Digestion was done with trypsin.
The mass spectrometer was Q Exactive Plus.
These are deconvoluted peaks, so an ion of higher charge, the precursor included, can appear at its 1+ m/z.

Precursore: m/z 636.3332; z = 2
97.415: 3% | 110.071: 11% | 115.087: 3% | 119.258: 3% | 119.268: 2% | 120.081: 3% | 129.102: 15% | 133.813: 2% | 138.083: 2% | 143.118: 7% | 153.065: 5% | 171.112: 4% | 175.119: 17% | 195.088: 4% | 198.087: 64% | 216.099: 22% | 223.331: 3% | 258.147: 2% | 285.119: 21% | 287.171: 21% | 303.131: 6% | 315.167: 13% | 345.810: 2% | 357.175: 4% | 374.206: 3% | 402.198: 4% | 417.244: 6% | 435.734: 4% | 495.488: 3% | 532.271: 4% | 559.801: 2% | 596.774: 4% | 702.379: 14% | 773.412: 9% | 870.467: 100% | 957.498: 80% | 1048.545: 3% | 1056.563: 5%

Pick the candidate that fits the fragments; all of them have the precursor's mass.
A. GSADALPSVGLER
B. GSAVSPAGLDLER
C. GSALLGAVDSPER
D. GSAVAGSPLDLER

B.

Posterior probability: 99%
Marked peaks: 143.118 -> AV-CO internal, 171.112 -> AV internal, 175.119 -> y1, 198.087 -> b3-H2O, 216.099 -> b3, 258.147 -> SAV internal, 287.171 -> a4, 315.167 -> b4, 357.175 -> AGLD internal, 402.198 -> b5, 417.244 -> y3, 435.734 -> y8++, 532.271 -> y4, 702.379 -> y6, 773.412 -> y7, 870.467 -> y8, 957.498 -> y9, 1056.563 -> y10